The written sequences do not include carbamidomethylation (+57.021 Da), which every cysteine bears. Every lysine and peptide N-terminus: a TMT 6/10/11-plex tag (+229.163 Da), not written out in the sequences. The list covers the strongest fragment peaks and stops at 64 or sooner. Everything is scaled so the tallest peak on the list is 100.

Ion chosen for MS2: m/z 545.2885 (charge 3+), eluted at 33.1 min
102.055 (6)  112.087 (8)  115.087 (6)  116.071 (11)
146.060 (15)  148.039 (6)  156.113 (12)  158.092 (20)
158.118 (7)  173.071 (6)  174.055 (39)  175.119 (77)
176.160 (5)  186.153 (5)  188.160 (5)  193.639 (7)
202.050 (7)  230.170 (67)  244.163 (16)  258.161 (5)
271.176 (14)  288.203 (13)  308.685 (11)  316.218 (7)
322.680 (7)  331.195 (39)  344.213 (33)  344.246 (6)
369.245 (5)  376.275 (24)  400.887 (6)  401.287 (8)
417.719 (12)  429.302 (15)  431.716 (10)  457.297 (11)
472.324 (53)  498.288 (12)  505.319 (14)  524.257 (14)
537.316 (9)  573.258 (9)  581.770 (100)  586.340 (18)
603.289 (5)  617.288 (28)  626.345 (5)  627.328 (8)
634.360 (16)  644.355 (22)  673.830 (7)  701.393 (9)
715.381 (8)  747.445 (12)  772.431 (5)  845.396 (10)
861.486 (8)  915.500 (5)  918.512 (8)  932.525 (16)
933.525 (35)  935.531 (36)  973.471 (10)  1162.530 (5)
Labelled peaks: 175.119 -> y1 +R, 288.203 -> y2 +L, 401.287 -> y3 +L, 472.324 -> y4 +A, 701.393 -> y6 +ND, 772.431 -> y7 +A, 193.639 -> b1(2+) +R, 258.161 -> b2(2+) +E, 644.355 -> b3 +E, 322.680 -> b3(2+), 431.716 -> b4(2+) +W[Dioxidation], 524.257 -> b6(2+) +AN, 1162.530 -> b7 +D, 581.770 -> b7(2+), 617.288 -> b8(2+) +A, 673.830 -> b9(2+) +L, 158.092 -> y1-NH3, 271.176 -> y2-NH3, 973.471 -> y8-NH3, 498.288 -> b2-NH3, 626.345 -> b3-H2O, 627.328 -> b3-NH3, 845.396 -> b4-NH3, 573.258 -> b7-NH3(2+), 102.055 -> imm. E, 112.087 -> imm. R-NH3, 230.170 -> cleaved tag
Candidates:
* REEW[Dioxidation]ANDALLR | good
Modified residues: dioxidation on W4
Monoisotopic mass: 1632.8423 Da
Precursor mass error: +0.9 ppm
Bonds covered: 10 of 10
Protein's organism: Mus musculus
Measured neutral mass: 1632.844 Da

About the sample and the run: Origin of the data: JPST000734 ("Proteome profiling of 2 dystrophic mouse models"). organism=Mus musculus. The sample: strain: C57BL/6 background; material: tibialis anterior muscle; health: mixed: healthy and Duchenne muscular dystrophy models; multiplexed genotypes: wild type, mdx, mdx52 (3 mice each); fraction: IEF fraction 55. Peptides were produced with trypsin as the protease. Fragment spectra were generated by HCD and measured on Q Exactive.